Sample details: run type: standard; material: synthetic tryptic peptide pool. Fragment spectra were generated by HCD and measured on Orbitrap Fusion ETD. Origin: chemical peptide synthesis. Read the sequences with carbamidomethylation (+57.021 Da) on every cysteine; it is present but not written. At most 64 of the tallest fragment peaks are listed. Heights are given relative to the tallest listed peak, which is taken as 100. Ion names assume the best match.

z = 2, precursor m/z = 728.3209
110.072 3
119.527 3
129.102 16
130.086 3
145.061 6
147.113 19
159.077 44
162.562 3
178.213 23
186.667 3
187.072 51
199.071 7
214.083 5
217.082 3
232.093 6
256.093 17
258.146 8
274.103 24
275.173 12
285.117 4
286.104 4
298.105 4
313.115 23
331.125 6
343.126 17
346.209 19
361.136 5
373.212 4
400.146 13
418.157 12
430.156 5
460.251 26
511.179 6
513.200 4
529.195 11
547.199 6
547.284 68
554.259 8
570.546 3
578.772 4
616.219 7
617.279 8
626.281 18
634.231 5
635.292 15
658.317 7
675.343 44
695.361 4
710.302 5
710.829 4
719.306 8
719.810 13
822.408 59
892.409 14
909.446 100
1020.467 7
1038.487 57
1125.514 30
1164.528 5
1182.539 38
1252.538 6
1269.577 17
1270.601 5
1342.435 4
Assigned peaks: 129.102 (y1-H2O+); 130.086 (y1-NH3+); 145.061 (internal SG); 147.113 (y1+); 159.077 (a2+); 187.072 (b2+); 199.071 (internal SE-H2O); 214.083 (internal SGS-H2O); 217.082 (internal SE); 232.093 (internal SGS); 256.093 (b3-H2O+); 258.146 (y2-NH3+); 274.103 (b3+); 275.173 (y2+); 313.115 (b4-H2O+); 331.125 (b4+); 346.209 (y3+); 361.136 (internal SGSE); 400.146 (b5-H2O+); 418.157 (b5+); 460.251 (y4+); 529.195 (b6-H2O+); 547.199 (b6+); 547.284 (y5+); 554.259 (y10-H2O++); 616.219 (b7-H2O+); 626.281 (y12-H2O++); 634.231 (b7+); 635.292 (y12++); 658.317 (y6-NH3+); 675.343 (y6+); 719.810 (parent-NH3++); 822.408 (y7+); 892.409 (y8-NH3+); 909.446 (y8+); 1020.467 (y9-H2O+); 1038.487 (y9+); 1125.514 (y10+); 1164.528 (y11-H2O+); 1182.539 (y11+); 1252.538 (y12-NH3+); 1269.577 (y12+); 1270.601 (y12+ iso1)
Sequences that fit:
1. DASGSESFQSNAQK 0.99
Error: -0.1 ppm | Share of listed intensity explained: 88% | Bond coverage: 12 of 13 | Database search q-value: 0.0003 | Observed mass: 1454.627 Da | Termini: one end was not made by the enzyme